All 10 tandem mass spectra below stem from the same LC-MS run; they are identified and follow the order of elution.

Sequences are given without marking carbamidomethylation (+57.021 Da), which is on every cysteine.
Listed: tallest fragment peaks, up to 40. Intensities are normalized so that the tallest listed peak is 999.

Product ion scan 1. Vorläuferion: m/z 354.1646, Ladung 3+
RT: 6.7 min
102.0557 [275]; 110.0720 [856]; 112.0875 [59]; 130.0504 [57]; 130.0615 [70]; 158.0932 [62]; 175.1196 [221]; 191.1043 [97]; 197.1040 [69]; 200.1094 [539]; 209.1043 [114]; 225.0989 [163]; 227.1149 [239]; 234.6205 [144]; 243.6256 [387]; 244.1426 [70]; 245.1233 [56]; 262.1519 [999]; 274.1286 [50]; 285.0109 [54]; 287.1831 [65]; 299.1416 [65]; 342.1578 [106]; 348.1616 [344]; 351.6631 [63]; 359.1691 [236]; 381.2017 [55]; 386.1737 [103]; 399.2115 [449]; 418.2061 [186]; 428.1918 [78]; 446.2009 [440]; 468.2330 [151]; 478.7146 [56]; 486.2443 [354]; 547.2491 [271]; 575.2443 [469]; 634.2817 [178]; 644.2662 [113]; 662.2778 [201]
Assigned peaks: 102.0557 [immonium E]; 110.0720 [immonium H]; 112.0875 [immonium R-NH3]; 158.0932 [y1-NH3]; 175.1196 [y1]; 191.1043 [y3-H2O(2+)]; 197.1040 [int. SH-CO]; 200.1094 [y3(2+)]; 225.0989 [int. SH]; 227.1149 [b2-NH3]; 234.6205 [y4-H2O(2+)]; 243.6256 [y4(2+)]; 244.1426 [b2]; 245.1233 [y2-NH3]; 262.1519 [y2]; 299.1416 [y5-H2O(2+)]; 348.1616 [p-H2O(3+)]; 351.6631 [y6(2+)]; 359.1691 [b3]; 381.2017 [y3-H2O]; 399.2115 [y3]; 418.2061 [a4]; 428.1918 [b4-H2O]; 446.2009 [b4]; 468.2330 [y4-H2O]; 478.7146 [y8-NH3(2+)]; 486.2443 [y4]; 547.2491 [a5]; 575.2443 [b5]; 634.2817 [a6]; 644.2662 [b6-H2O]; 662.2778 [b6]
Top candidate: SRDSESHSR
Chance of being right: 0.99
Error: +2.5 ppm; Intensity explained: 93%; Species: Homo sapiens; Neutral mass: 1059.472 Da; Order not fixed by the main ion series: S1-R2

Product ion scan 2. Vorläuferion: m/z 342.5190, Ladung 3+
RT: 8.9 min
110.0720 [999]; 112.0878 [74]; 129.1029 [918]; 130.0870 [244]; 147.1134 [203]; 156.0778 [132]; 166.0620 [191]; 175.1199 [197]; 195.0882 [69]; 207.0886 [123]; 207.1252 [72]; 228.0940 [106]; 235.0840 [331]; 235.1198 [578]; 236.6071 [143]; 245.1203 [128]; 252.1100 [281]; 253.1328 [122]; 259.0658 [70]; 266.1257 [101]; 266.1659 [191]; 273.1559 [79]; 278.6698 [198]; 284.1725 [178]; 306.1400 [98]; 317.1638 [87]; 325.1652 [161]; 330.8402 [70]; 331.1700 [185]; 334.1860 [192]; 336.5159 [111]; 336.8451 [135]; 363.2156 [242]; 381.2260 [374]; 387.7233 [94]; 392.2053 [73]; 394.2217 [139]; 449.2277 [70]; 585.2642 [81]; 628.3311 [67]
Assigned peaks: 110.0720 [immonium H]; 129.1029 [y1-H2O]; 130.0870 [y1-NH3]; 147.1134 [y1]; 235.0840 [b2-NH3]; 252.1100 [b2]; 266.1257 [int. HAG]; 284.1725 [y2]; 336.5159 [p-H2O(3+)]; 336.8451 [p-NH3(3+)]; 363.2156 [y3-H2O]; 381.2260 [y3]; 387.7233 [y7(2+)]; 394.2217 [int. AGHK]
Top candidate: NHAGHKPHK
Chance of being right: 0.98
Error: +3.6 ppm; Intensity explained: 55%; Species: Homo sapiens; Neutral mass: 1024.535 Da; Order not fixed by the main ion series: N1-H2, A3-K6

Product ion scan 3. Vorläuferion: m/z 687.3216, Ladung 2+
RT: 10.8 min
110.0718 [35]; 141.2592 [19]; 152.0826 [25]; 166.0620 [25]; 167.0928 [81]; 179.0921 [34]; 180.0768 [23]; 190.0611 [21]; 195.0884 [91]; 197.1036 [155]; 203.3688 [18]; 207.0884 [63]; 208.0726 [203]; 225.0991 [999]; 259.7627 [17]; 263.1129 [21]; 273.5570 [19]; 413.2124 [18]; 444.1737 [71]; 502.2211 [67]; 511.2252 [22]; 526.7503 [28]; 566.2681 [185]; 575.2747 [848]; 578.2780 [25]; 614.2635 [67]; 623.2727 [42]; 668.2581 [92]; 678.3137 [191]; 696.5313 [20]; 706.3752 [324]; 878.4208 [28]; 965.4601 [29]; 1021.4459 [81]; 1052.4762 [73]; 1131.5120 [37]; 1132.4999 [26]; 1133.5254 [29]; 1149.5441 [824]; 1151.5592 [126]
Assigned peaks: 110.0718 [immonium H]; 197.1036 [a2]; 207.0884 [b2-H2O]; 225.0991 [b2]; 413.2124 [y3]; 444.1737 [int. PSSGD]; 526.7503 [y9(2+)]; 566.2681 [y10-H2O(2+)]; 575.2747 [y10(2+)]; 614.2635 [b11(2+)]; 668.2581 [b7]; 678.3137 [p-H2O(2+)]; 706.3752 [y5]; 878.4208 [y7]; 965.4601 [y8]; 1052.4762 [y9]; 1131.5120 [y10-H2O]; 1132.4999 [y10-NH3]; 1149.5441 [y10]
Top candidate: SHPSSGDHRHEK
Chance of being right: 0.99
Error: +3.9 ppm; Intensity explained: 80%; Species: Homo sapiens; Neutral mass: 1372.629 Da; Order not fixed by the main ion series: S1-H2, G6-D7, H8-R9, H10-E11

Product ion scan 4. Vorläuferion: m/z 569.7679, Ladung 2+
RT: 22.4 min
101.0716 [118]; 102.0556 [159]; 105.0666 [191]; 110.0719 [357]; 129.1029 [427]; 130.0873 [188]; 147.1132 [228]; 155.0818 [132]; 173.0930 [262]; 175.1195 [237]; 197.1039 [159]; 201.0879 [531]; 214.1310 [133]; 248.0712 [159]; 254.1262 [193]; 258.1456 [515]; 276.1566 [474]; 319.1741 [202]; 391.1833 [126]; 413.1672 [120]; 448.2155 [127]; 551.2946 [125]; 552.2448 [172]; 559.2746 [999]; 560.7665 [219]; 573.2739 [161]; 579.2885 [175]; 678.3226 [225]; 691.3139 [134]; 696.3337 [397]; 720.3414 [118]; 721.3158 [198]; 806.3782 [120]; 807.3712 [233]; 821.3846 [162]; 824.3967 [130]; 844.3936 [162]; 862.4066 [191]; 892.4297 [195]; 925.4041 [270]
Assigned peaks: 101.0716 [immonium Q]; 102.0556 [a1]; 110.0719 [immonium H]; 129.1029 [y1-H2O]; 130.0873 [y1-NH3]; 147.1132 [y1]; 173.0930 [a2]; 201.0879 [b2]; 258.1456 [y2-H2O]; 276.1566 [y2]; 391.1833 [y3]; 413.1672 [int. PADE]; 551.2946 [a5]; 559.2746 [y5]; 560.7665 [p-NH3(2+)]; 579.2885 [b5]; 678.3226 [y6-H2O]; 696.3337 [y6]; 806.3782 [y7-H2O]; 807.3712 [y7-NH3]; 824.3967 [y7]; 844.3936 [b8-H2O]; 862.4066 [b8]
Top candidate: EAIQHPADEK at M+1
Chance of being right: 0.90
Intensity explained: 69%; Species: Homo sapiens; Neutral mass: 1137.521 Da (M+1 peak); Order not fixed by the main ion series: E1-A2, P6-A7

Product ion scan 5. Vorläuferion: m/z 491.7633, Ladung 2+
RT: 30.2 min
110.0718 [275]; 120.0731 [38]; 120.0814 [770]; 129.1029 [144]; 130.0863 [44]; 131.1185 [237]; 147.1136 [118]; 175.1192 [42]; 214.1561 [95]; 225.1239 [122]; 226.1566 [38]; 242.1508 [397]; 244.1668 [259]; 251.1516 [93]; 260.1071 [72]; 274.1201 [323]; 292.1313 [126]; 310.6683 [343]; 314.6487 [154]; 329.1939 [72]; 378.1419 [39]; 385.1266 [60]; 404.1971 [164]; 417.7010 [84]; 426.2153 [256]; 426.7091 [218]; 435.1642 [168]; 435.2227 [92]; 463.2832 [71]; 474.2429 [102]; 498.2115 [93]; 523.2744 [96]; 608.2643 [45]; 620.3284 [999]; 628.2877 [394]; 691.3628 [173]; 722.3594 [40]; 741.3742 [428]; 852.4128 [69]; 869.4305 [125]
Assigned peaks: 110.0718 [immonium H]; 129.1029 [y1-H2O]; 130.0863 [y1-NH3]; 147.1136 [y1]; 214.1561 [a2]; 225.1239 [b2-NH3]; 226.1566 [y2-H2O]; 242.1508 [b2]; 244.1668 [y2]; 251.1516 [int. LH]; 314.6487 [y5(2+)]; 404.1971 [y3]; 426.2153 [y7-H2O(2+)]; 426.7091 [y7-NH3(2+)]; 435.2227 [y7(2+)]; 498.2115 [int. LHSC]; 628.2877 [y5]; 741.3742 [y6]; 852.4128 [y7-NH3]; 869.4305 [y7]
Top candidate: IQLHSCPK
Chance of being right: 0.99
Error: +5.6 ppm; Intensity explained: 48%; Species: Homo sapiens; Neutral mass: 981.512 Da; Order not fixed by the main ion series: H4-S5
Probable second peptide in the scan: GSFAPGHGPR/2 at m/z 491.75, with 175.1192 [y1]; 292.1313 [b3]; 329.1939 [y3]; 523.2744 [y5]; 620.3284 [y6]; 691.3628 [y7]

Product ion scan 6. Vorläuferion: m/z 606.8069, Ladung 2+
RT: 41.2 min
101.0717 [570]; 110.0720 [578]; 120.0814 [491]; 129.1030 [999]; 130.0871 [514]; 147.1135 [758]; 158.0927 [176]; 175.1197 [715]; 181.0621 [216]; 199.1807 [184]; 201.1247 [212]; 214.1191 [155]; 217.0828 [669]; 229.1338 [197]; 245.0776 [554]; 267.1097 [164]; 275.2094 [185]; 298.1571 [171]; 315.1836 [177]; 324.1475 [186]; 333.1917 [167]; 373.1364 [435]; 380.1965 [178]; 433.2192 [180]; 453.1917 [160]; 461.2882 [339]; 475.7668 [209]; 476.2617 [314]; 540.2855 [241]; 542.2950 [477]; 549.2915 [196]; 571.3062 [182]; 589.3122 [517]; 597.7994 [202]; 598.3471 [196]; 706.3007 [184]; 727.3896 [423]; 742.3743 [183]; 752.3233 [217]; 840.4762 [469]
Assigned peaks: 101.0717 [immonium Q]; 110.0720 [immonium H]; 129.1030 [y1-H2O]; 130.0871 [y1-NH3]; 147.1135 [y1]; 217.0828 [a2]; 245.0776 [b2]; 267.1097 [int. EH]; 275.2094 [y2]; 315.1836 [int. WK]; 324.1475 [int. HW]; 373.1364 [b3]; 380.1965 [int. IEH]; 453.1917 [int. EHW]; 461.2882 [y3]; 475.7668 [y7-H2O(2+)]; 476.2617 [y7-NH3(2+)]; 540.2855 [y8-H2O(2+)]; 549.2915 [y8(2+)]; 597.7994 [p-H2O(2+)]; 598.3471 [y4]; 727.3896 [y5]; 752.3233 [b6]; 840.4762 [y6]
Top candidate: DEQIEHWKK
Chance of being right: 0.99
Error: +4.7 ppm; Intensity explained: 67%; Species: Homo sapiens; Neutral mass: 1211.599 Da; Order not fixed by the main ion series: none

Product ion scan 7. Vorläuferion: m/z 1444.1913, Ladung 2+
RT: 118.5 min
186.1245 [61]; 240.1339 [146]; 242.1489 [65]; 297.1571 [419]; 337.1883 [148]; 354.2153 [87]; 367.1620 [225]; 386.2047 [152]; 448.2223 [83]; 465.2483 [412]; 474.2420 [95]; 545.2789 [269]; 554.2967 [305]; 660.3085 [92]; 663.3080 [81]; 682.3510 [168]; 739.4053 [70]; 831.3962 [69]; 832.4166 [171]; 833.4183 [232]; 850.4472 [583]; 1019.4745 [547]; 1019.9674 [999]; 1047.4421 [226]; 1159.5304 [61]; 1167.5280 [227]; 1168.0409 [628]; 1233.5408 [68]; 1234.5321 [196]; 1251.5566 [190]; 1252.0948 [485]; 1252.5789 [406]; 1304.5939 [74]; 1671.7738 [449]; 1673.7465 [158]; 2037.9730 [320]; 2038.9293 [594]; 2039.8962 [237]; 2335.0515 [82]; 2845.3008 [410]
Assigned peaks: 240.1339 [b3-H2O]; 297.1571 [int. QPA]; 337.1883 [int. PAPA]; 367.1620 [int. PPGD]; 386.2047 [b4]; 465.2483 [b5-H2O]; 474.2420 [y6]; 545.2789 [y7]; 554.2967 [b6]; 660.3085 [y8]; 832.4166 [b9-H2O]; 833.4183 [b9-NH3]; 850.4472 [b9]; 1019.4745 [y23(2+)]; 1019.9674 [y23(2+) iso1]; 1047.4421 [y12]; 1167.5280 [y26(2+)]; 1233.5408 [y14]; 1304.5939 [y15]; 1671.7738 [y19]
Top candidate: GSLQPAPAQPPGDPAAQASVSNGEDAGGGAGR
Chance of being right: 0.90
Error: +6.5 ppm; Intensity explained: 57%; Species: Homo sapiens; Neutral mass: 2886.368 Da; Order not fixed by the main ion series: G1-Q4, P5-A6, P7-Q9, P10-D13, P14-Q17, S19-V20, S21-E24, G27-R32

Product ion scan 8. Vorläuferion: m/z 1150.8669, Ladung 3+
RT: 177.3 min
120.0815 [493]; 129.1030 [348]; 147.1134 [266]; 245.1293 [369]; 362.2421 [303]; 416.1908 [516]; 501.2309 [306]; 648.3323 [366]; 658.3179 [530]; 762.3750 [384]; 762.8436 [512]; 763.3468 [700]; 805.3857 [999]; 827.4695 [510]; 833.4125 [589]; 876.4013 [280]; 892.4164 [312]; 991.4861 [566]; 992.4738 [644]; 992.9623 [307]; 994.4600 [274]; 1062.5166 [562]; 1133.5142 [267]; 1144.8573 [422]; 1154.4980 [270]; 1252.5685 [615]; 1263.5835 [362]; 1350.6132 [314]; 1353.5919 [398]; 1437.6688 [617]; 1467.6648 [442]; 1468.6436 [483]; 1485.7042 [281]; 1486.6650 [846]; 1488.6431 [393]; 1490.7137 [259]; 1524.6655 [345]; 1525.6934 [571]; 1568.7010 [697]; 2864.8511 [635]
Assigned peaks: 120.0815 [immonium F]; 129.1030 [y1-H2O]; 147.1134 [y1]; 245.1293 [int. PF]; 362.2421 [y3]; 416.1908 [b4]; 648.3323 [y6]; 658.3179 [b6]; 762.3750 [y7]; 762.8436 [b14(2+)]; 763.3468 [b14(2+) iso1]; 805.3857 [b7]; 833.4125 [y8]; 876.4013 [b16-NH3(2+)]; 892.4164 [b8]; 991.4861 [y10]; 1062.5166 [y11]; 1144.8573 [p-NH3(3+)]; 1252.5685 [b11]; 1263.5835 [y13]; 1350.6132 [y14]; 1437.6688 [y15]; 1467.6648 [b13]; 1524.6655 [b14]; 1568.7010 [y16]
Top candidate: RGSDELFSTCVTNGPFIMSSNSASAANGNDSKK at M+1
Chance of being right: 0.90
Intensity explained: 65%; Species: Homo sapiens; Neutral mass: 3449.579 Da (M+1 peak); Order not fixed by the main ion series: R1-D4, E5-L6, T9-V11, T12-N13, P15-I17, N21-S22, S24-A25, G28-D30, S31-K32

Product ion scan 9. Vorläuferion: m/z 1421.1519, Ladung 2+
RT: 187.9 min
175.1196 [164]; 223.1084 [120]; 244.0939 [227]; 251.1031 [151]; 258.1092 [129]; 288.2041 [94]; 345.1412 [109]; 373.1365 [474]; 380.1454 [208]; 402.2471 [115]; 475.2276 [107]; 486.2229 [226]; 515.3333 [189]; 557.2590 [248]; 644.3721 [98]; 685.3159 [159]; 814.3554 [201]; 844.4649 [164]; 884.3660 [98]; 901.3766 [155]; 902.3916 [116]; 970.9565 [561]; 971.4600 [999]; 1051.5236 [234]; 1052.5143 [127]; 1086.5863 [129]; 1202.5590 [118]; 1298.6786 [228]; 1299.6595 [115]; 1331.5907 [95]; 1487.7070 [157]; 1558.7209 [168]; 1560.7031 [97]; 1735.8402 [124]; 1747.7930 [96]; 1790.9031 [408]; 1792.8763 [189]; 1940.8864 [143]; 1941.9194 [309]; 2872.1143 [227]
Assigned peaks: 175.1196 [y1]; 244.0939 [b2]; 258.1092 [int. QE]; 288.2041 [y2]; 345.1412 [a3]; 373.1365 [b3]; 402.2471 [y3]; 486.2229 [b4]; 515.3333 [y4]; 557.2590 [b5]; 644.3721 [y5]; 685.3159 [b6]; 814.3554 [b7]; 844.4649 [y7]; 884.3660 [b8-NH3]; 901.3766 [b8]; 970.9565 [y18(2+)]; 971.4600 [y18(2+) iso1]; 1202.5590 [y10]; 1331.5907 [y11]; 1487.7070 [y13]; 1558.7209 [y14]; 1940.8864 [y18]
Top candidate: DQELAQESPPGMAGVENEDEAELNLR
Chance of being right: 0.99
Error: +4.3 ppm; Intensity explained: 63%; Species: Homo sapiens; Neutral mass: 2840.289 Da; Order not fixed by the main ion series: D1-Q2, P9-M12, G14-V15, N17-D19, E20-A21

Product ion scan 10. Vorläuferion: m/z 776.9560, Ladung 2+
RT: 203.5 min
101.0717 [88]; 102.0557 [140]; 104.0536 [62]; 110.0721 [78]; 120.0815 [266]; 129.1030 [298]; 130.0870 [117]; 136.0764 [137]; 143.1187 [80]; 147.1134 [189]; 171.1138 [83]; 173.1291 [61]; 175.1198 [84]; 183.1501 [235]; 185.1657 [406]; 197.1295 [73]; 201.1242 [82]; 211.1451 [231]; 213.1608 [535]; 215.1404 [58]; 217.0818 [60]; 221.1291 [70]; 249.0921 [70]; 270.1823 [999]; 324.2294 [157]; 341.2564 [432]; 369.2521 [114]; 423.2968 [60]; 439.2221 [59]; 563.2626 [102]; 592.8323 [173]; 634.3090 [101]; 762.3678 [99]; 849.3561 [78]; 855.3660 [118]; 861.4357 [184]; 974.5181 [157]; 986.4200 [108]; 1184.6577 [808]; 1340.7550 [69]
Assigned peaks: 101.0717 [immonium Q]; 102.0557 [immonium E]; 129.1030 [y1-H2O]; 130.0870 [y1-NH3]; 143.1187 [int. LG-CO]; 147.1134 [y1]; 171.1138 [int. LG]; 183.1501 [int. PI-CO]; 185.1657 [a2]; 197.1295 [int. VP]; 211.1451 [int. PI]; 213.1608 [b2]; 217.0818 [int. SQ(deam)]; 270.1823 [b3]; 324.2294 [int. PII]; 341.2564 [a4]; 369.2521 [b4]; 423.2968 [int. VPII]; 592.8323 [y11(2+)]; 634.3090 [y6]; 762.3678 [y7]; 861.4357 [y8]; 974.5181 [y9]; 1184.6577 [y11]; 1340.7550 [y13]
Top candidate: VLGVPIIVQASQ(deam)AEK
Chance of being right: 0.98
Error: +6.6 ppm; Intensity explained: 80%; Species: Homo sapiens; Neutral mass: 1551.897 Da; Order not fixed by the main ion series: V1-L2, P5-I6, A10-E14

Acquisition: Organism(s): Homo sapiens. Conditions of this sample: material: cell line; strain: A2780. The sample was digested using trypsin. Spectra were acquired by HCD fragmentation.